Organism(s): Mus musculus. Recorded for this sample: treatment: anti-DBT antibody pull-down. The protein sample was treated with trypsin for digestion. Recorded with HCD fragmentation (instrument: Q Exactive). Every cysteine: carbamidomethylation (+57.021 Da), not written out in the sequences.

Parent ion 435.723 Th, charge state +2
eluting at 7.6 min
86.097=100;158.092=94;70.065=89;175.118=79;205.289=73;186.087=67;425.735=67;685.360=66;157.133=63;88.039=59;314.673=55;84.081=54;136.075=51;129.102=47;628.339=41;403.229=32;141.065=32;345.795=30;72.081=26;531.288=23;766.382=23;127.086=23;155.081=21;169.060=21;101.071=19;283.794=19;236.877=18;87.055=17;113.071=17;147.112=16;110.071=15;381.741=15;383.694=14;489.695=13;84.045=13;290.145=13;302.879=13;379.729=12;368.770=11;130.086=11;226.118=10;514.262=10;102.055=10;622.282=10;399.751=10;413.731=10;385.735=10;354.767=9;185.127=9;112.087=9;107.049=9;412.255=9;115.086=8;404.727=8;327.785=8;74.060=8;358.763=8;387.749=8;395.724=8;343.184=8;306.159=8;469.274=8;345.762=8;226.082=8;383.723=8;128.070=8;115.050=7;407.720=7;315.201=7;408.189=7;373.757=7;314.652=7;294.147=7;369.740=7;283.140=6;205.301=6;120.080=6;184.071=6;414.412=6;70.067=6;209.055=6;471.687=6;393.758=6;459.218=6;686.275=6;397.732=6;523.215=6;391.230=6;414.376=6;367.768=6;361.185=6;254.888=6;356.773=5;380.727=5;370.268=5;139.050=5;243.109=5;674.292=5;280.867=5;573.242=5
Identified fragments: {"70.065": "immonium P", "84.045": "immonium Q-NH3", "86.097": "immonium L/I", "87.055": "a1", "88.039": "immonium D", "101.071": "immonium Q", "112.087": "immonium R-NH3", "158.092": "a2", "169.060": "b2-NH3", "175.118": "y1", "186.087": "b2", "226.082": "b3-NH3", "226.118": "internal-AGP", "243.109": "b3", "283.140": "internal-GPQ", "290.145": "y2", "306.159": "y5-NH3++", "314.673": "y5++", "343.184": "y6++", "403.229": "y3", "514.262": "y4-NH3", "531.288": "y4", "628.339": "y5", "685.360": "y6"}
Candidate: NAGPQIDR - almost certain
Mods: none
Formula: C35H59N13O13
Bonds covered: 6 of 7
Source protein: Glycogen debranching enzyme (Agl, F8VPN4)
Residues: 1221-1228
Protein's organism: Mus musculus
Order not shown by the fragments: N1-A2